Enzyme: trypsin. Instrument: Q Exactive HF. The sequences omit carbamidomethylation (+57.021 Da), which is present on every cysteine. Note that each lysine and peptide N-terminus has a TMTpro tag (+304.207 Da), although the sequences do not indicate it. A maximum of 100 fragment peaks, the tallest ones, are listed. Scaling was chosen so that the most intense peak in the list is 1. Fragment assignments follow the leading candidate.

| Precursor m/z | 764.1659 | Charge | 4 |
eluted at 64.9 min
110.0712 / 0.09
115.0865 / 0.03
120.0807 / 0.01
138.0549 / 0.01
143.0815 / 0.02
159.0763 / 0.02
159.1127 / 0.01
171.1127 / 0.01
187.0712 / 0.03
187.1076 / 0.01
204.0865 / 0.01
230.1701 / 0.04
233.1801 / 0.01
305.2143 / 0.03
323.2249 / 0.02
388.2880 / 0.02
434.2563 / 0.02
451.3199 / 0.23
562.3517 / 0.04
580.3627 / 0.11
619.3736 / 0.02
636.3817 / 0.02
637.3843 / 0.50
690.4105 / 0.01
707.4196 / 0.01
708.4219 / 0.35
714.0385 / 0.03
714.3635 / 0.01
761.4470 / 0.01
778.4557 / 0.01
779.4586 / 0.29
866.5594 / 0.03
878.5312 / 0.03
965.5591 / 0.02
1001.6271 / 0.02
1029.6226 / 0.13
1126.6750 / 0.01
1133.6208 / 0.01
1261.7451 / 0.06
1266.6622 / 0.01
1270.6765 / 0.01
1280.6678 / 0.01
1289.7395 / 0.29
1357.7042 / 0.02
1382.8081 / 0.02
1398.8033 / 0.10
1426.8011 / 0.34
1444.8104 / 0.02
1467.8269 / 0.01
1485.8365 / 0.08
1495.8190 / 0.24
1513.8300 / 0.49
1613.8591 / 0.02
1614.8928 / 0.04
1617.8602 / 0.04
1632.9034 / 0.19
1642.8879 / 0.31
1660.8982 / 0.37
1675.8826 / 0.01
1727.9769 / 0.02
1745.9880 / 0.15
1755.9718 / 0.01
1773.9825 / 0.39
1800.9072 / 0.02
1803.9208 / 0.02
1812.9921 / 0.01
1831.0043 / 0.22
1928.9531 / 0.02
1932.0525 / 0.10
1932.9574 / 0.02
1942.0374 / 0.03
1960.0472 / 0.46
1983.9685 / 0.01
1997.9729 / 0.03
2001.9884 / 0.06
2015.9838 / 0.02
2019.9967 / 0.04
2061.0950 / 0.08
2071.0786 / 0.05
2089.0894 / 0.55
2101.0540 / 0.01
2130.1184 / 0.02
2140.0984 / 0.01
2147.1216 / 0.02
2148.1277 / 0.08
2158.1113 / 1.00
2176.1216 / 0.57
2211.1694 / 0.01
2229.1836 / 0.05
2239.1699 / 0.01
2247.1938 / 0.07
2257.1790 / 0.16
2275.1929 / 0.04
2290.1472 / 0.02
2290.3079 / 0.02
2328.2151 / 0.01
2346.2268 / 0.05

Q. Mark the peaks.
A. 451.32 y1+ | 580.36 y2+ | 637.38 y3+ | 708.42 y4+ | 779.46 y5+ | 878.53 y6+ | 965.56 y7+ | 1280.67 y10+ | 434.26 b1+ | 866.56 b2+ | 1029.62 b3+ | 1126.68 b4+ | 1289.74 b5+ | 1426.80 b6+ | 1513.83 b7+ | 1660.90 b8+ | 1773.98 b9+ | 1831.00 b10+ | 1960.05 b11+ | 2089.09 b12+ | 2176.12 b13+ | 2275.19 b14+ | 2346.23 b15+ | 562.35 y2-H2O+ | 619.37 y3-H2O+ | 690.41 y4-H2O+ | 761.45 y5-H2O+ | 1495.82 b7-H2O+ | 1642.89 b8-H2O+ | 1755.97 b9-H2O+ | 1812.99 b10-H2O+ | 1942.04 b11-H2O+ | 2071.08 b12-H2O+ | 2158.11 b13-H2O+ | 2257.18 b14-H2O+ | 2328.22 b15-H2O+ | 1001.63 a3+ | 1261.75 a5+ | 1398.80 a6+ | 1485.84 a7+ | 1632.90 a8+ | 1745.99 a9+ | 1932.05 a11+ | 2061.10 a12+ | 2148.13 a13+ | 2247.19 a14+ | 115.09 internal AA-CO | 143.08 internal AA | 159.08 internal GE-CO | 159.11 internal SV-CO | 171.11 internal IG | 187.07 internal GE | 187.11 internal SV | 110.07 imm(H) | 120.08 imm(F) | 305.21 intact tag

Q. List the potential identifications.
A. EKYPYHSFIGEESVAAGEK [very strong]